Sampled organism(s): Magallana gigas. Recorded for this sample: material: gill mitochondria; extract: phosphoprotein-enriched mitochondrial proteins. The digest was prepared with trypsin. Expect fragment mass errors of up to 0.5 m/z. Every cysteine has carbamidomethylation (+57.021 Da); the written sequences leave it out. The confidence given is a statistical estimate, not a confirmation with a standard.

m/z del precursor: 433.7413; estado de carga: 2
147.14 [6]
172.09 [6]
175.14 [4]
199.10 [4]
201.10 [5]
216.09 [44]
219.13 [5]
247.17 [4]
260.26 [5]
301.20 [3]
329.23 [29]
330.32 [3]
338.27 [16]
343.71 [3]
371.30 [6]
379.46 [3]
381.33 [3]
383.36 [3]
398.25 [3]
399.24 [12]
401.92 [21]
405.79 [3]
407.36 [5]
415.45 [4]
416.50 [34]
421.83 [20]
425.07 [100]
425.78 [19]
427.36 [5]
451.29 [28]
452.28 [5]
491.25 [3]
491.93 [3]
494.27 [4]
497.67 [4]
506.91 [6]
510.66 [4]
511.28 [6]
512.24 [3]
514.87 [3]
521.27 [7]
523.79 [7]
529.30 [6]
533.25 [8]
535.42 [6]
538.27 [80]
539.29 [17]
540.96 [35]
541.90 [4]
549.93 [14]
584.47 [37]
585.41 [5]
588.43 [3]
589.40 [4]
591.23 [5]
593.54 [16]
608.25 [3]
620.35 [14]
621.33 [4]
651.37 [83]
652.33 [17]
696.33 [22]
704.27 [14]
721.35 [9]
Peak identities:
175.14 y(1) +R
338.27 y(2) +Y
451.29 y(3) +I
538.27 y(4) +S
651.37 y(5) +L
216.09 b(2) +TN
329.23 b(3) +L
529.30 b(5) +SI
521.27 y(4)-NH3
199.10 b(2)-NH3
398.25 b(4)-H2O
399.24 b(4)-NH3
511.28 b(5)-H2O
301.20 a(3)
425.07 parent-H2O²⁺
452.28 y(3) 13C
539.29 y(4) 13C
652.33 y(5) 13C
Putative peptide: TNLSIYR, near certain
Elemental formula: C38H63N11O12
Calculated mass: 865.4658 Da
Bond coverage: 5 of 6
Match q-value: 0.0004
Neutral mass: 865.468 Da